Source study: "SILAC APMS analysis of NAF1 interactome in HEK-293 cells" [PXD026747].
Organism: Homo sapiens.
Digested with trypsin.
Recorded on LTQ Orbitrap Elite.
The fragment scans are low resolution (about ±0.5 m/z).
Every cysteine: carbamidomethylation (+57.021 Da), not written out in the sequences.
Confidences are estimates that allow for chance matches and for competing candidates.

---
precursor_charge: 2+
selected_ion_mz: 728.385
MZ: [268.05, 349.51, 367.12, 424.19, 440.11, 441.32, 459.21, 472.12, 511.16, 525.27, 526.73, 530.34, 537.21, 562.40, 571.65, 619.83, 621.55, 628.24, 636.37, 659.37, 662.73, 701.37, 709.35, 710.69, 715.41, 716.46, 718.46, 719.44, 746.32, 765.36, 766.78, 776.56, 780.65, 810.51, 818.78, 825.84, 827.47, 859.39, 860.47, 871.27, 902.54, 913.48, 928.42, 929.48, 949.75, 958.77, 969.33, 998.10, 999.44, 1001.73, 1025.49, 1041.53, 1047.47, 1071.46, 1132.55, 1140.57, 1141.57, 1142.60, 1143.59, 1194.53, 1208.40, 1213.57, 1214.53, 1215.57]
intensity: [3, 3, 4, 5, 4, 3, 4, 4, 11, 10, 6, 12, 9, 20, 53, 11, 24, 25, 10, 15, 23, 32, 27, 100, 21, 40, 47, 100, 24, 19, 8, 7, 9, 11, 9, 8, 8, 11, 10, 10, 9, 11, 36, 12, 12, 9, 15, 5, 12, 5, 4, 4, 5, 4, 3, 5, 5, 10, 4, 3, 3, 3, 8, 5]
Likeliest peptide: QISQAYEVLSDAK(+4.03)
Est. probability: 99%
Theoretical neutral mass: 1454.7555 Da; Protein match: DnaJ homolog subfamily A member 1 (DNAJA1, P31689); Residues: 47-59; Neutral mass: 1454.755 Da; Residues whose order the peaks leave open: Q1-I2, S3-Q4, S10-K13
Peak assignments: y4 = 424.19, b4-NH3 = 440.11, b5-NH3 = 511.16, y5 = 537.21, y6 = 636.37, precursor-H2O++ = 719.44, y7 = 765.36, y8 = 928.42, y8 isotope = 929.48, y9 = 999.44, y11 = 1214.53, y11 isotope = 1215.57